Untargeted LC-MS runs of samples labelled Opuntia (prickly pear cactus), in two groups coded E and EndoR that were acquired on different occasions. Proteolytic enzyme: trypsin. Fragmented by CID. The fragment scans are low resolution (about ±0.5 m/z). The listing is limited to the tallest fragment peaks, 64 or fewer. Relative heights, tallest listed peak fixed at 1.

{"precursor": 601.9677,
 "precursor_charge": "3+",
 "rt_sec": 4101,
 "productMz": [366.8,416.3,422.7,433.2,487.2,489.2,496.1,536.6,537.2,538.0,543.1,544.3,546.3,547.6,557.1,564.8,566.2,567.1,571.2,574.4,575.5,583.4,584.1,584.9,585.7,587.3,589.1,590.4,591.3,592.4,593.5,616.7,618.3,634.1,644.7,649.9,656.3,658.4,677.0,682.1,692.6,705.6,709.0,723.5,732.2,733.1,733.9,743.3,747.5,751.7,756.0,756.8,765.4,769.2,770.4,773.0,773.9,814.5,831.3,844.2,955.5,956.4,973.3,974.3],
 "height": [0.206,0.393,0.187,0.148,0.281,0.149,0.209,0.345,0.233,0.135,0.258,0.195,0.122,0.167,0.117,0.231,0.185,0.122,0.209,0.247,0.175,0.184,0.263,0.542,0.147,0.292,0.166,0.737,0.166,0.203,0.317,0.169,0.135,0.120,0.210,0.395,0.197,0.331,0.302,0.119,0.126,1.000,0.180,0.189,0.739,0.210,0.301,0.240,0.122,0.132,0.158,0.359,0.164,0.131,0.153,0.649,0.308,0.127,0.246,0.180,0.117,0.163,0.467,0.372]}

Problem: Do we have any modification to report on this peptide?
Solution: Modifications to report: none.

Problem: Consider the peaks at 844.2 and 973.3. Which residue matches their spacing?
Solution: The gap is 129.1, which matches glutamate (E), residue mass 129.0.

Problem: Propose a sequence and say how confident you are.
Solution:
1) NPAFLDWEVNETLQK, almost certain, 99%

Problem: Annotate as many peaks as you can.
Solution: 489.2 y4+ | 618.3 y5+ | 732.2 y6+ | 831.3 y7+ | 416.3 y7++ | 543.1 b5+ | 844.2 b7+ | 422.7 b7++ | 973.3 b8+ | 487.2 b8++ | 536.6 b9++ | 593.5 b10++ | 709.0 b12++ | 765.4 b13++ | 584.9 b10-H2O++ | 658.4 b11++ or b6+ | 733.1 y6+ isotope

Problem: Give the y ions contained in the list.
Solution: y4, y5, y6 and y7.

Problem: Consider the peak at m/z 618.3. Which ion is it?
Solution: The ion observed at m/z 618.3 is y5+. It represents the last 5 residues (ETLQK), charge 1+.